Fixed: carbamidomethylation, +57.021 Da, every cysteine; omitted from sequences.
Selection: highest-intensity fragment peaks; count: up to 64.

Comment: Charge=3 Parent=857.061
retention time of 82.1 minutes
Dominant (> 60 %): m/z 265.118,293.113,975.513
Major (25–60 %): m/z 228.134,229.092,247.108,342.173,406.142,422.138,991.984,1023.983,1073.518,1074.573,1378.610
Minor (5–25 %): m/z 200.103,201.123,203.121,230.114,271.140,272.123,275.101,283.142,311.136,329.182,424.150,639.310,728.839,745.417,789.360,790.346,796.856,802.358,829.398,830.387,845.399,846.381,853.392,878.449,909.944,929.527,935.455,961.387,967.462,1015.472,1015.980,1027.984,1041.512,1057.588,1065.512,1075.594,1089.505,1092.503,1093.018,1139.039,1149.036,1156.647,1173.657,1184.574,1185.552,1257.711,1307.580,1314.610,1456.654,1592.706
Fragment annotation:
m/z 789.360: y6
m/z 846.381: y7 +G
m/z 1089.505: y9 +KD
m/z 1307.580: y11 +SM
m/z 1378.610: y12 +A
m/z 1592.706: y14 +DV
m/z 796.856: y14 2+
m/z 853.392: y15 2+ +I
m/z 909.944: y16 2+ +L
m/z 1023.983: y18 2+ +NN
m/z 1073.518: y19 2+ +V
m/z 1139.039: y20 2+ +M
m/z 293.113: b2 +EY
m/z 424.150: b3 +M
m/z 1092.503: b9
m/z 1314.610: y12-CH4SO
m/z 991.984: y18-CH4SO 2+
m/z 1015.472: y18-NH3 2+
m/z 1041.512: y19-CH4SO 2+
m/z 275.101: b2-H2O
m/z 406.142: b3-H2O
m/z 265.118: a2
m/z 1015.980: y18-NH3 2+ iso1
Peptide: EYMVNNLIDVASMKDGFSFNM[Oxidation]K (confidence 98%)
Mods: oxidation on M21
Molecular formula: C112H173N27O36S3
Theoretical neutral mass: 2568.1699 Da
Backbone bonds with an ion: 12 of 21
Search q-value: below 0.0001
Protein: Uncharacterized protein (A0A7M7TCF4)
Position in protein: 487-508
Organism: Nasonia vitripennis
Measured neutral mass: 2568.161 Da

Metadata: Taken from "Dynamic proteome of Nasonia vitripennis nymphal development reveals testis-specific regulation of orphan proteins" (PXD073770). Species of origin: Nasonia vitripennis. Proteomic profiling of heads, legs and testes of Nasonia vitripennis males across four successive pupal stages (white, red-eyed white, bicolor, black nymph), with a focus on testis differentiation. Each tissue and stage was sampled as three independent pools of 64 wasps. The protein sample was treated with trypsin for digestion. Note that the instrument was Q Exactive HF.